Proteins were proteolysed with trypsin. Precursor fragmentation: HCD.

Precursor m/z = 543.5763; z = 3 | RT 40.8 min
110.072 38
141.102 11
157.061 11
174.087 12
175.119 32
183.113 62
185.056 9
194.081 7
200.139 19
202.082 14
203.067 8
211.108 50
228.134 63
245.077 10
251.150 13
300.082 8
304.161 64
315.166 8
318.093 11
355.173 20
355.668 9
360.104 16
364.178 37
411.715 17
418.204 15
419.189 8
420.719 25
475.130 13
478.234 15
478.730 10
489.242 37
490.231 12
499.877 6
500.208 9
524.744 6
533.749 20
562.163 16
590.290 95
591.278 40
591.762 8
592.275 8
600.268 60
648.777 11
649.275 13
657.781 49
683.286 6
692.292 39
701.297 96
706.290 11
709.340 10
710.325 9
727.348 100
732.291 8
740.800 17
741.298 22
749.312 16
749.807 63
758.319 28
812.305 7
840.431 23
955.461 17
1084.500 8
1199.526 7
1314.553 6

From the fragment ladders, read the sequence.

At charge 3+, a precursor m/z of 543.5763 gives a neutral mass of 1627.707 Da.

The y-ion series, read from the C-terminus, with a start of 19.018 (water plus a proton):
y1 175.119: +156.101 = R
y2 304.161: +129.042 = E
y3 418.204: +114.043 = N
y4 489.242: +71.038 = A
y5 590.290: +101.048 = T
y6 727.348: +137.058 = H
y7 840.431: +113.083 = L/I
y8 955.461: +115.030 = D
y9 1084.500: +129.039 = E
y10 1199.526: +115.026 = D
y11 1314.553: +115.027 = a mass that would fit D
From the final y ion to the full peptide (MH+): 314.16 = a gap, perhaps K + W

From a start of one proton (1.007), the b ions read from the N-terminal end:
b2 228.134: +227.127 = a gap, perhaps A + R, or L/I + N, or Q + V
b3 315.166: +87.032 = S

Together the steps give [227.127]S[115.027]DEDLHTANER, with each open stretch written as its mass. Each L may be isoleucine.

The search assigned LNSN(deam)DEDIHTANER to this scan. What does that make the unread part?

Gap 227.127 -> LN (227.127)
Gap 115.027 -> N(deam) (115.027)
Its calculated mass is 1627.707 Da, and the precursor gives 1627.707.

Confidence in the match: 99%
Assignments:
  110.072 imm H
  174.087 int NS-CO
  175.119 y1
  185.056 int SN(deam)-H2O
  200.139 a2
  202.082 int NS
  203.067 int SN(deam)
  211.108 b2-NH3
  228.134 b2
  245.077 int DE
  251.150 int IH
  300.082 int SN(deam)D-H2O
  304.161 y2
  315.166 b3
  318.093 int SN(deam)D
  355.173 y6-H2O++
  355.668 y6-NH3++
  360.104 int N(deam)DE
  364.178 y6++
  411.715 y7-H2O++
  418.204 y3
  420.719 y7++
  475.130 int N(deam)DED
  478.234 y8++
  489.242 y4
  533.749 y9-H2O++
  590.290 y5
  600.268 y10++
  648.777 y11-H2O++
  649.275 y11-H2O++ 13C
  657.781 y11++
  692.292 y12-H2O++
  701.297 y12++
  709.340 y6-H2O
  710.325 y6-NH3
  727.348 y6
  749.312 y13-H2O++
  749.807 y13-NH3++
  758.319 y13++
  840.431 y7
  955.461 y8
  1084.500 y9
  1199.526 y10
  1314.553 y11